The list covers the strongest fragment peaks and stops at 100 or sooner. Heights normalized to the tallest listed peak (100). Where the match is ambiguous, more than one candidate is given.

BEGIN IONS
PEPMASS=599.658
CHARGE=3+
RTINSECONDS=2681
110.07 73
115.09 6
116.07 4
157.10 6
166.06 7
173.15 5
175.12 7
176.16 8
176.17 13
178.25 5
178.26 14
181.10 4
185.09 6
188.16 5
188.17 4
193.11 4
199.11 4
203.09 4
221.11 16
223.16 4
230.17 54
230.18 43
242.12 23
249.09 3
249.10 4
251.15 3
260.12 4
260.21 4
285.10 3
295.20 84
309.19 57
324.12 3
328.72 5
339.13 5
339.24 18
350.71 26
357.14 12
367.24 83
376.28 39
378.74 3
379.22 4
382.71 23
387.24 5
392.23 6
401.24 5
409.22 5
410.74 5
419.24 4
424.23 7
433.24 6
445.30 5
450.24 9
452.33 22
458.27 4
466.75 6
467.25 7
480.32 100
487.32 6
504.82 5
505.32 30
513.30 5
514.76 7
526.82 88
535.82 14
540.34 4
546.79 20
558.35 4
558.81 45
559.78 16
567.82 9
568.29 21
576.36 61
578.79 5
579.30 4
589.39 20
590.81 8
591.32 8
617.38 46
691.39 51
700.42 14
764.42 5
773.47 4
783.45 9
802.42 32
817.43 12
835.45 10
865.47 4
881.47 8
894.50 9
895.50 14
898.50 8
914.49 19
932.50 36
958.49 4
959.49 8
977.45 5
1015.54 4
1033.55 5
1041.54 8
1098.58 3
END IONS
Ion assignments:
| m/z | ion |
|---|---|
| 376.28 | y1 |
| 505.32 | y2 |
| 576.36 | y3 |
| 691.39 | y4 |
| 932.50 | y6 |
| 466.75 | y6^2 |
| 1033.55 | y7 |
| 367.24 | b1 |
| 480.32 | b2 |
| 617.38 | b3 |
| 309.19 | b3^2 |
| 764.42 | b4 |
| 382.71 | b4^2 |
| 865.47 | b5 |
| 433.24 | b5^2 |
| 487.32 | y2-H2O |
| 558.35 | y3-H2O |
| 802.42 | y5-NH3 |
| 914.49 | y6-H2O |
| 1015.54 | y7-H2O |
| 700.42 | b4-CH4SO |
| 424.23 | b5-H2O^2 |
| 339.24 | a1 |
| 452.33 | a2 |
| 589.39 | a3 |
| 223.16 | int. IH-CO |
| 242.12 | int. P(+15.99)Q |
| 249.09 | int. M(+15.99)T |
| 251.15 | int. IH |
| 285.10 | int. HM(+15.99) |
| 357.14 | int. P(+15.99)QD |
| 110.07 | imm H |
| 230.17 | cleaved tag |
| 467.25 | y6^2 13C |
Ranked matches:
#1 (+229.16)-HIHM(+15.99)TP(+15.99)QDAEK(+229.16): 0.70
Observed mass: 1795.952 Da

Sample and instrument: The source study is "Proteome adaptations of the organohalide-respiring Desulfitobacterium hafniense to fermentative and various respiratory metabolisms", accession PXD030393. The sample is from Desulfitobacterium hafniense DCB-2. Conditions of this sample: strain: DCB-2; material: cells; extract: OFF-Gel peptide fraction; fraction: 07. The digestion used trypsin. How were the spectra acquired? On Orbitrap Fusion Lumos, using HCD.